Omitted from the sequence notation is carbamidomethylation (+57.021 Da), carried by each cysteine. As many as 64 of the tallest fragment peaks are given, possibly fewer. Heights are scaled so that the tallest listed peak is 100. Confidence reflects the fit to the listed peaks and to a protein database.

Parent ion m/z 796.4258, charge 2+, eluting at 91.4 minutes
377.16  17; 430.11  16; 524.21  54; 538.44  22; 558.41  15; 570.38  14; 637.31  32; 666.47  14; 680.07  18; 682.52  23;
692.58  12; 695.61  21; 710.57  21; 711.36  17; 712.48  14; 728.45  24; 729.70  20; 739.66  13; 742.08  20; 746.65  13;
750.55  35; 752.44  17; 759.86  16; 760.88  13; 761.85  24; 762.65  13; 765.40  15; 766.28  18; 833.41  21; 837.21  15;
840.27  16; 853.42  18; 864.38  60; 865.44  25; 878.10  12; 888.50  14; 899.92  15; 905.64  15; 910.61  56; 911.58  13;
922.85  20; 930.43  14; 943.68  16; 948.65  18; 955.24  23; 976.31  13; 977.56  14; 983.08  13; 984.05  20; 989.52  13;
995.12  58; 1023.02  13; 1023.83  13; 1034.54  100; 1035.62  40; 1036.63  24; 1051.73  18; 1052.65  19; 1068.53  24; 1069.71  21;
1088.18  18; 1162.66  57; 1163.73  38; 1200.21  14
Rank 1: TTNIQGINLLFSS[+27.9949]R - 45%; TTNIQGINLLFS[+27.9949]SR - 45%
Same sequence; the site is what is uncertain.
Measured neutral mass: 1590.837 Da
Interpreted peaks for the leading candidate:
1034.54 y9
864.38 y7
1162.66 y10
524.21 y4
1035.62 y9 isotope
1163.73 y10 isotope
750.55 y6
637.31 y5
865.44 y7 isotope
728.45 b7
1068.53 b10
695.61 y12++
377.16 y3
430.11 b4
558.41 b5
977.56 y8

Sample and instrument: The sample analysed here came from Homo sapiens. The sample: material: blood plasma, immunodepleted of 14 abundant proteins. Proteolysis: trypsin. MS instrument: LTQ Orbitrap Elite | fragmentation: CID. MS2 resolution: low (0.5 m/z tolerance).